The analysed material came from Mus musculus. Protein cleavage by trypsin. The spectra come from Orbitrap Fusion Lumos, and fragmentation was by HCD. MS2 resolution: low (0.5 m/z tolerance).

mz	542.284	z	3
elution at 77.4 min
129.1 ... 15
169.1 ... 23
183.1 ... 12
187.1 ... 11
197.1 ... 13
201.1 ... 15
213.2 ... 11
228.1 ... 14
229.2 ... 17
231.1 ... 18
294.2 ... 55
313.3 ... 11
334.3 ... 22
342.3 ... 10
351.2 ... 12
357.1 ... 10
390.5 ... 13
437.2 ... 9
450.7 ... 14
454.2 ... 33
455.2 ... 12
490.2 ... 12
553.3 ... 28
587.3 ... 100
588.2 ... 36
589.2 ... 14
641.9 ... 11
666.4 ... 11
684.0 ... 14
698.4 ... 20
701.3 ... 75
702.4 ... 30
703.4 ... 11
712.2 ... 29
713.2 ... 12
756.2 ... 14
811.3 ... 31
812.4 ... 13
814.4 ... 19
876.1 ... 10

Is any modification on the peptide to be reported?
No, none.

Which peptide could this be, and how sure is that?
{"EEPVAADVINPMALR": "99%"}

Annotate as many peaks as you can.
y5 = 587.3 | y6 = 701.3 | y5^2+ = 294.2 | y5 13C = 588.2 | b8 = 811.3 | y6 13C = 702.4 | b7 = 712.2 | y7 = 814.4 | a2 = 231.1 | y13^2+ = 684.0 | b8 13C = 812.4 | b7 13C = 713.2 | y6^2+ = 351.2 | y4 = 490.2 | b7^2+ = 357.1 | b4-18 = 437.2

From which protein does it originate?
U4/U6.U5 tri-snRNP-associated protein 1 (Sart1, Q9Z315), residues 148 to 162.

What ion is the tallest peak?
Identity of m/z 587.3: y5 - the last 5 residues (PMALR), charge 1+.